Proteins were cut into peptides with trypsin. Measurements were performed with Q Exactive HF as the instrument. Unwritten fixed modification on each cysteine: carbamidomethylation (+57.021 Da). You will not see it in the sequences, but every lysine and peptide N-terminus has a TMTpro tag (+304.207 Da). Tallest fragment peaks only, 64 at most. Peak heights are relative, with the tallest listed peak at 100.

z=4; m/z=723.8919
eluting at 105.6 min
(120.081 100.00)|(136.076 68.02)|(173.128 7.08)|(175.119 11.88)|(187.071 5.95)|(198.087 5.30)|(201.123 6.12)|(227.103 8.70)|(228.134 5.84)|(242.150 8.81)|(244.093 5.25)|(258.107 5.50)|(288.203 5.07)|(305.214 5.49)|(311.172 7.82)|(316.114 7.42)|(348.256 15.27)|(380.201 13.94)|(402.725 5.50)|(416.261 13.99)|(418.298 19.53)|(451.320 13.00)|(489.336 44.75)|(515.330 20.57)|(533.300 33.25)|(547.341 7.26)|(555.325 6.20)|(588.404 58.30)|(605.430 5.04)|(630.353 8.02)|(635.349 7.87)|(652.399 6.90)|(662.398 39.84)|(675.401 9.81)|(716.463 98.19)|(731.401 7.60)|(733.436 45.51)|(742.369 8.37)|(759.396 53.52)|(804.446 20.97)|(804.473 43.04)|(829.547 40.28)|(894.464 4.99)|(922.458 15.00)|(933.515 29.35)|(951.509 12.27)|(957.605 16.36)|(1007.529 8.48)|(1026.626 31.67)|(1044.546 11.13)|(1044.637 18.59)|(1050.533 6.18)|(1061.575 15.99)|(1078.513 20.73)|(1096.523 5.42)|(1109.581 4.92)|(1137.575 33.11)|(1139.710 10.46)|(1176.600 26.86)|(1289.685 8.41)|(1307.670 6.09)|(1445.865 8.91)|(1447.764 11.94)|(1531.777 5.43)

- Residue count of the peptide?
  23 amino acid residues.

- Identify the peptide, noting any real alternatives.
  * IAVQLQSIEADMLDQEAAFVQIR (0.99)

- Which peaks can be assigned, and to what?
  120.081 → F immonium
173.128 → internal SI-CO
175.119 → y1
187.071 → internal AD
201.123 → internal SI
228.134 → internal VQ
242.150 → internal QL
244.093 → internal DQ
258.107 → internal QE
288.203 → y2
305.214 → cleaved tag
316.114 → internal EAD
416.261 → y3
418.298 → b1
489.336 → b2
515.330 → y4
588.404 → b3
662.398 → y5
716.463 → b4
733.436 → y6
804.473 → y7
829.547 → b5
933.515 → y8
957.605 → b6
1026.626 → b7-H2O
1044.546 → y9-NH3
1044.637 → b7
1061.575 → y9
1139.710 → b8-H2O
1176.600 → y10
1289.685 → y11

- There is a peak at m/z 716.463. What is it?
  The annotation at m/z 716.463 is b4, which stands for the first 4 residues (IAVQ), charge 1+.